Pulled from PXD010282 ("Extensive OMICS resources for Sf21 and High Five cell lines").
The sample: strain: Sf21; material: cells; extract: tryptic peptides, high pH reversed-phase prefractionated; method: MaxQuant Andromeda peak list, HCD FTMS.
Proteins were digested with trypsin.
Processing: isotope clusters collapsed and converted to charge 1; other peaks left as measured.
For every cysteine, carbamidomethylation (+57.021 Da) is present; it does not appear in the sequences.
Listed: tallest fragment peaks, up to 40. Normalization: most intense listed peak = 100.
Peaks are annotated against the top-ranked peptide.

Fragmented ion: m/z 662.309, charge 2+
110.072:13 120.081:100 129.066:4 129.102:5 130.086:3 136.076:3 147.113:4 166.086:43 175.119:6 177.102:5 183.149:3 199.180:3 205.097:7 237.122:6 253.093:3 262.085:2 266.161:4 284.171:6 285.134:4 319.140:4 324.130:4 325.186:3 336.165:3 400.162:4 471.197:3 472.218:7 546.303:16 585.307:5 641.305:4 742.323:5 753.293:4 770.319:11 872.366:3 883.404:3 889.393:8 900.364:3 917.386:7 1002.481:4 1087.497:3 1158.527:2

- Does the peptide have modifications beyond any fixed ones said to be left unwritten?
  Nope.

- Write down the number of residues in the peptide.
  Its length is 12 residues.

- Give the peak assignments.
  166.09 is y1; 237.12 is y2; 205.10 is b2; 319.14 is b3; 770.32 is b7; 917.39 is b8; 1087.50 is b10; 1158.53 is b11; 753.29 is b7-17; 900.36 is b8-17; 177.10 is a2; 742.32 is a7; 889.39 is a8; 129.07 is int(GA); 253.09 is int(DH); 285.13 is int(HF); 324.13 is int(ADH); 400.16 is int(DHF); 471.20 is int(ADHF); 110.07 is immonium H; 120.08 is immonium F

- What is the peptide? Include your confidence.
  {"FGNQADHFLGAF": "almost certain, 99%"}